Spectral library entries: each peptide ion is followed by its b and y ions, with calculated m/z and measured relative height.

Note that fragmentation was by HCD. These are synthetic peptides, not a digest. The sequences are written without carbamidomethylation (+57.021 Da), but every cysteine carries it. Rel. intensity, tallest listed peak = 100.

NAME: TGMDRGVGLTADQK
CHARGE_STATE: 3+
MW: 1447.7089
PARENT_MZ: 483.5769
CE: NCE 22
n	M/Z	rel. int. (%)	assignment
1	147.113	5.17	y1
2	159.076	20.69	b2
3	275.171	17.24	y2
4	281.645	13.79	y5 2+
5	338.187	3.45	y6 2+
6	359.171	10.35	b7 2+
7	366.698	1.72	y7 2+
8	387.682	5.17	b8 2+
9	390.198	6.90	y3
10	444.224	12.07	b9 2+
11	461.235	24.13	y4
12	494.748	8.62	b10 2+
13	522.793	5.17	y10 2+
14	562.283	60.35	y5
15	580.307	34.47	y11 2+
16	587.780	13.79	b12 2+
17	618.266	5.17	b6
18	645.827	94.82	y12 2+
19	674.338	100.00	y13 2+
20	717.335	17.24	b7
21	732.389	32.76	y7
22	774.356	22.41	b8
23	887.440	13.79	b9

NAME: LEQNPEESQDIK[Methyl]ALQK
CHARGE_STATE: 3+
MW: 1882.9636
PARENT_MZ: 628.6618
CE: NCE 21
n	M/Z	rel. int. (%)	assignment
1	243.134	32.01	b2
2	357.747	4.00	y6 2+
3	371.193	12.00	b3
4	485.235	14.00	b4
5	522.806	3.00	y9 2+
6	587.327	2.00	y10 2+
7	651.849	2.00	y11 2+
8	700.375	79.98	y12 2+
9	757.396	49.00	y13 2+
10	821.426	100.00	y14 2+
11	885.947	15.00	y15 2+
12	1170.491	1.00	b10

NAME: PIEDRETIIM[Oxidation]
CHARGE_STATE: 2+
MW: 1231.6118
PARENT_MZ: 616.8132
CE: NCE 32
n	M/Z	rel. int. (%)	assignment
1	166.053	100.00	y1
2	211.144	16.00	b2
3	279.137	42.99	y2
4	340.187	4.00	b3
5	370.682	2.00	b6 2+
6	421.206	25.00	b7 2+
7	477.748	11.00	b8 2+
8	534.290	2.00	b9 2+
9	611.315	4.00	b5
10	740.357	5.00	b6
11	778.413	3.00	y6
12	893.440	8.00	y7
13	954.489	68.99	b8
14	1022.482	46.00	y8
15	1067.573	33.01	b9
16	1135.566	12.00	y9

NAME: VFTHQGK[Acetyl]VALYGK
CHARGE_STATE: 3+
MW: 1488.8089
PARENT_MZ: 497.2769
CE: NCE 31
n	M/Z	rel. int. (%)	assignment
1	147.113	28.00	y1
2	204.134	81.01	y2
3	247.144	22.00	b2
4	367.198	93.99	y3
5	420.722	18.99	b7 2+
6	470.256	8.00	b8 2+
7	480.282	46.00	y4
8	485.251	4.00	b4
9	551.319	91.99	y5
10	571.819	93.99	y10 2+
11	613.309	17.00	b5
12	622.343	97.02	y11 2+
13	650.387	47.00	y6
14	670.331	11.00	b6
15	695.878	100.00	y12 2+
16	840.436	43.99	b7
17	877.514	64.99	y8
18	939.505	10.00	b8
19	1005.573	60.99	y9
20	1142.632	9.00	y10

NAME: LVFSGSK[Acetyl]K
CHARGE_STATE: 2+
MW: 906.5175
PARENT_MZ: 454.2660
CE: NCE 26
n	M/Z	rel. int. (%)	assignment
1	147.113	3.00	y1
2	213.160	31.01	b2
3	317.218	2.00	y2
4	348.190	10.00	y6 2+
5	360.228	2.00	b3
6	404.250	1.00	y3
7	461.272	11.00	y4
8	548.304	23.00	y5
9	695.372	100.00	y6
10	794.441	8.00	y7

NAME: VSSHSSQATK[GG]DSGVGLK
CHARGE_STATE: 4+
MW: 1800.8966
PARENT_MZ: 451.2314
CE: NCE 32
n	M/Z	rel. int. (%)	assignment
1	147.113	30.00	y1
2	159.113	14.00	y3 2+
3	187.108	7.00	b2
4	208.647	1.00	y4 2+
5	260.197	8.00	y2
6	317.218	39.99	y3
7	357.164	2.00	b7 2+
8	411.199	2.00	b4
9	416.287	10.00	y4
10	459.256	15.00	y8 2+
11	473.308	27.00	y5
12	498.231	4.00	b5
13	509.780	21.00	y9 2+
14	539.273	4.00	y15 3+
15	545.299	5.00	y10 2+
16	560.340	50.00	y6
17	564.276	2.00	b10 2+
18	568.283	8.00	y16 3+
19	585.263	5.00	b6
20	665.305	2.00	b12 2+
21	675.367	100.00	y7
22	696.360	2.00	y13 2+
23	713.321	7.00	b7
24	764.889	3.00	y14 2+
25	784.358	6.00	b8
26	885.406	3.00	b9
27	917.505	22.00	y8
28	1018.553	9.00	y9
29	1089.590	4.00	y10

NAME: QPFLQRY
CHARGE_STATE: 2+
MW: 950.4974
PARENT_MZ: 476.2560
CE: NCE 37
n	M/Z	rel. int. (%)	assignment
1	182.081	58.01	y1
2	226.119	11.00	b2
3	338.182	25.00	y2
4	385.719	73.00	b6 2+
5	466.241	71.00	y3
6	579.325	60.01	y4
7	726.393	100.00	y5
8	823.446	10.00	y6